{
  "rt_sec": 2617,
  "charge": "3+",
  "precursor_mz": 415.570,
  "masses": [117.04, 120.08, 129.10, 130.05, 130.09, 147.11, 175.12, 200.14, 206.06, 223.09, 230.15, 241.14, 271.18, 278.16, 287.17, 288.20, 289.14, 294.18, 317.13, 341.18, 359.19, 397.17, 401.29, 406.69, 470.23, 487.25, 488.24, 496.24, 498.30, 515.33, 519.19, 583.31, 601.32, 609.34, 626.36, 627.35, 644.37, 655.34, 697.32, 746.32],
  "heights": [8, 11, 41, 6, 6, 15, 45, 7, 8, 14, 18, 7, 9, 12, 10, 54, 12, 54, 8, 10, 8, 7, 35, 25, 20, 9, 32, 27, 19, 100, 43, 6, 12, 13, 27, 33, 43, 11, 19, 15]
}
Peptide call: TKEQ(deam)IENLLR (high, 85%)
Mods: deamidation on Q4
Chemical formula: C53H93N15O19
Monoisotopic mass: 1243.6772 Da
Protein: Glucose 1,6-bisphosphate synthase (PGM2L1, Q6PCE3)
Species: Homo sapiens
Measured neutral mass: 1243.688 Da
Order not shown by the fragments: T1-K2
Identified fragments: y1 at 175.12; b2 at 230.15; y2-NH3 at 271.18; y2 at 288.20; b3-H2O at 341.18; b3 at 359.19; y3 at 401.29; b4-H2O at 470.23; b4 at 488.24; y4-NH3 at 498.30; y4 at 515.33; b5-H2O at 583.31; b5 at 601.32; y5-H2O at 626.36; y5-NH3 at 627.35; y5 at 644.37

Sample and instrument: The sample comes from Homo sapiens. The enzyme used for digestion was trypsin. The data were collected using HCD fragmentation.